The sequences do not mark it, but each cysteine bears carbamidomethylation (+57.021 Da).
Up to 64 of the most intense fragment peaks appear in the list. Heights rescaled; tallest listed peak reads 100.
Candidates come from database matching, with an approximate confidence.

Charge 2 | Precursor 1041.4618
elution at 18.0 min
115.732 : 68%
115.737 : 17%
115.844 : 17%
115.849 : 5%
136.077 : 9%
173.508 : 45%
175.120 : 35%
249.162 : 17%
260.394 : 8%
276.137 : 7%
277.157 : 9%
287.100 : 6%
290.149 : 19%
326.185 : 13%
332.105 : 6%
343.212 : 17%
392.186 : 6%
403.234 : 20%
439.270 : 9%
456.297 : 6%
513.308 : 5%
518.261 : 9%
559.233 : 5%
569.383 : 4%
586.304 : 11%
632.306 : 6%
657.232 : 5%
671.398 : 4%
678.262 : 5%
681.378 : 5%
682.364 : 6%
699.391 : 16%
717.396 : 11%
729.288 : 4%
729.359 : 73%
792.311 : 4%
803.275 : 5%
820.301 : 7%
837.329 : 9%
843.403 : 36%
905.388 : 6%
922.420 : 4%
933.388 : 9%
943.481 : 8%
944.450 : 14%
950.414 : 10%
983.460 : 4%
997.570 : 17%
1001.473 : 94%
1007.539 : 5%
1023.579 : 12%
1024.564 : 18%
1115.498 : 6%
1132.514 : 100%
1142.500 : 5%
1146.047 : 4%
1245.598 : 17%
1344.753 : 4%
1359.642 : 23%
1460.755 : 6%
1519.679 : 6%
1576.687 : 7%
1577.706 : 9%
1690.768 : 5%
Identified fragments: imm Y = 136.077, y1 = 175.120, a2 = 249.162, b2 = 277.157, int DNG = 287.100, y2 = 290.149, int NGC = 332.105, b3 = 392.186, y3 = 403.234, y4 = 518.261, y5 = 632.306, y6 = 729.359, b7-NH3 = 820.301, b7 = 837.329, y7 = 843.403, a8 = 922.420, b8-NH3 = 933.388, y8 = 944.450, b8 = 950.414, y9-H2O = 983.460, y9 = 1001.473, y10-NH3 = 1115.498, y10 = 1132.514, y11 = 1245.598, y12 = 1359.642, y13 = 1519.679, y14 = 1576.687
Best match: LYDNGCNIMGTNPNDIDR (confidence 0.99)
Modifications: only the fixed ones | Molecular formula: C84H132N26O32S2 | Error: +7.1 ppm | Share of listed intensity explained: 58% | Cleavages seen: 16 of 17 | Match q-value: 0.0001 | Taxon: Saccharomyces cerevisiae | Observed mass: 2080.909 Da | Stretches of unproven order: L1-Y2

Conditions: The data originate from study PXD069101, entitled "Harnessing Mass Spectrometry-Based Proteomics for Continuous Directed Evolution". Species of origin: Saccharomyces cerevisiae. Sample details: method: nano C18 LC, Orbitrap Fusion DDA, label-free. Digestion protease: trypsin. Note that fragmentation was by HCD.